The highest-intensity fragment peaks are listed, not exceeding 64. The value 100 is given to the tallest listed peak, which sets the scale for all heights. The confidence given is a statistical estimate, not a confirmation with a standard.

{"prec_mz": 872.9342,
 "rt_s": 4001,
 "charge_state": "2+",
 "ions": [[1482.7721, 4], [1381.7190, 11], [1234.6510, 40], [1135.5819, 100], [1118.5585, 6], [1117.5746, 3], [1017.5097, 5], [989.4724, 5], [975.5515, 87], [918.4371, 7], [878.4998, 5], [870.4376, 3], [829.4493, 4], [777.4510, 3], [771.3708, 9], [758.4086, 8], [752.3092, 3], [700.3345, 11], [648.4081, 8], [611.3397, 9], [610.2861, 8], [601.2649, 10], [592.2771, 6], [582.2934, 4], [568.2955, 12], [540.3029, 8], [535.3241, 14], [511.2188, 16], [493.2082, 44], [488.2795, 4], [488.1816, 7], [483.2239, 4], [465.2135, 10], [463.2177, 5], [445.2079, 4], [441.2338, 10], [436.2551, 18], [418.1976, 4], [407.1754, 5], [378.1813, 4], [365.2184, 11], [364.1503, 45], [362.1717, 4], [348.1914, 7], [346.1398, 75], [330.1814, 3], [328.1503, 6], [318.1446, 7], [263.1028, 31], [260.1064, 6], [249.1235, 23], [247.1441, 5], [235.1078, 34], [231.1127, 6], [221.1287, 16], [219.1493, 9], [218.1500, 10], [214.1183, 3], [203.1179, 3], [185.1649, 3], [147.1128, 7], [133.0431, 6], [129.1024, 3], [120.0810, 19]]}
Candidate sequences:
1) DFTFVC(cam)PTEIVAFAK | 99%
PTMs: carbamidomethylation on C6
Formula: C82H121N17O23S
Bond coverage: 13 of 14
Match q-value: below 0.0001
Source protein: Alkyl hydroperoxide reductase C (H16_A1460, Q0KBM6)
Protein positions: 52-66
Residues whose order the peaks leave open: D1-F2
Fragment assignments: y_1+ at 147.1128 | y_2+ at 218.1500 | y_3+ at 365.2184 | y_4+ at 436.2551 | y_5+ at 535.3241 | y_6+ at 648.4081 | y_7+ at 777.4510 | y_8+ at 878.4998 | y_9+ at 975.5515 | y_9++ at 488.2795 | y_10+ at 1135.5819 | y_10++ at 568.2955 | y_11+ at 1234.6510 | y_12+ at 1381.7190 | y_13+ at 1482.7721 | b_2+ at 263.1028 | b_3+ at 364.1503 | b_4+ at 511.2188 | b_5+ at 610.2861 | y_1-H2O+ at 129.1024 | y_3-NH3+ at 348.1914 | y_10-H2O+ at 1117.5746 | y_10-NH3+ at 1118.5585 | b_3-H2O+ at 346.1398 | b_4-H2O+ at 493.2082 | b_5-H2O+ at 592.2771 | b_6-H2O+ at 752.3092 | a_2+ at 235.1078 | a_4+ at 483.2239 | a_5+ at 582.2934 | internal FV-CO at 219.1493 | internal FT-CO at 221.1287 | internal FT-H2O at 231.1127 | internal FV at 247.1441 | internal FT at 249.1235 | internal VC(cam) at 260.1064 | internal PTE at 328.1503 | internal FVC(cam) at 407.1754 | internal PTEI at 441.2338 | internal C(cam)PTE at 488.1816 | internal PTEIV at 540.3029 | internal PTEIVA at 611.3397 | imm. F at 120.0810 | imm. C(cam) at 133.0431

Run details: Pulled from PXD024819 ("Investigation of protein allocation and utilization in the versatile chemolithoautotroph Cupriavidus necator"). Sample: Cupriavidus necator H16. Sample details: strain: H16 (DSM 428); genome: GCA_000009285.2; material: whole cells; setting: chemostat steady state; medium: minimal medium, ammonium limitation (fructose carbon source); dilution rate: 0.25 per hour. Proteins were subjected to digestion with trypsin. Acquisition details: instrument Q Exactive HF, fragmentation HCD.